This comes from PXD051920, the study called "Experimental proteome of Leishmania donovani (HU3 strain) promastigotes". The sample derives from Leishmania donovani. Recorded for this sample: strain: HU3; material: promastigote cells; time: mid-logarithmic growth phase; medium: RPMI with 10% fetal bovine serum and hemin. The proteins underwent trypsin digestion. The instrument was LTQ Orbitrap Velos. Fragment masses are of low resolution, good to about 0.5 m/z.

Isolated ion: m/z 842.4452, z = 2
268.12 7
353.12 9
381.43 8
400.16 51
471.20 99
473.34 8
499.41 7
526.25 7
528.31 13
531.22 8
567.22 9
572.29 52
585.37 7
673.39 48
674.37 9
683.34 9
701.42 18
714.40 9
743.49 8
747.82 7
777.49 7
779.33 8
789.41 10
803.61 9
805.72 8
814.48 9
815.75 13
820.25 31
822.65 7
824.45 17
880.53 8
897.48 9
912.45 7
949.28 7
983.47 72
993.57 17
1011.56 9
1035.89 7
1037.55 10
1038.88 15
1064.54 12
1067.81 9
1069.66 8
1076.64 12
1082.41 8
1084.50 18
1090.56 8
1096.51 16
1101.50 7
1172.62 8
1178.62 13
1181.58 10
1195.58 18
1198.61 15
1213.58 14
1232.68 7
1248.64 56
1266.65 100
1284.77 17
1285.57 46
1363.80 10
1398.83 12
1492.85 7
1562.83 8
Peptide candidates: {"ALTLSNTYFTTAPQR": "almost certain"}
Modifications: none | Elemental formula: C75H118N20O24 | Monoisotopic mass: 1682.8628 Da | Cleavages seen: 9 of 14 | Observed mass: 1682.876 Da | Order not fixed by the main ion series: A1-L4, P13-R15
Fragment assignments: y3 at 400.16; y4 at 471.20; y5 at 572.29; y6 at 673.39; y7 at 820.25; y8 at 983.47; y9 at 1084.50; y10 at 1198.61; y11 at 1285.57; b7 at 701.42; b9 at 1011.56; b11 at 1213.58; b12 at 1284.77; y10-NH3 at 1181.58; b3-H2O at 268.12; b7-H2O at 683.34; b9-H2O at 993.57; b11-H2O at 1195.58; b12-H2O at 1266.65; b14-NH3 at 1492.85; y6 M+1 at 674.37